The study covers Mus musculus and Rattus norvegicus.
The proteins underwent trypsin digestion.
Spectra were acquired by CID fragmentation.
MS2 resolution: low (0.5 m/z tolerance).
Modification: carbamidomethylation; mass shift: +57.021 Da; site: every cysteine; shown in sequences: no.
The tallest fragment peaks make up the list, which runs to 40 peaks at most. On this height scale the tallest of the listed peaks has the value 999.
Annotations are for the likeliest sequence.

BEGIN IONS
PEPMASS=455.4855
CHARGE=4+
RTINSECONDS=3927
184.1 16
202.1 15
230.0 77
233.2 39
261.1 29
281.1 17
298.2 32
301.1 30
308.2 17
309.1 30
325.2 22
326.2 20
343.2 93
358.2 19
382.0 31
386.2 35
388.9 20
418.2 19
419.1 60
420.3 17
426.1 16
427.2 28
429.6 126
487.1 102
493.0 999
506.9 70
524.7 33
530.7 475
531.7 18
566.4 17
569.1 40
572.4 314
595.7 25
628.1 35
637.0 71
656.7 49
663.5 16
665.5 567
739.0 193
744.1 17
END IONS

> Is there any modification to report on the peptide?
None.

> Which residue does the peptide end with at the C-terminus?
Lysine [K].

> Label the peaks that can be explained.
y3 +PGK 301.1; y7^2+ 388.9; y10^2+ +MVH 572.4; y11^2+ +E 637.0; y12^2+ +G 665.5; y13^2+ +F 739.0; y13^3+ 493.0; y14^3+ +I 530.7; b2 +ND 230.0; b3 +I 343.2; y13-18^3+ 487.1; b3-18 325.2

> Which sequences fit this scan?
NDIFGEMVHLYAKPGK
Probability correct: 99%

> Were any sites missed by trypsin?
No site was missed.

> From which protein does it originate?
Voltage-gated inwardly rectifying potassium channel KCNH7 (Kcnh7, Q9ER47, Mus musculus), residues 805 to 820 (not unique: other genes encoding it, 1).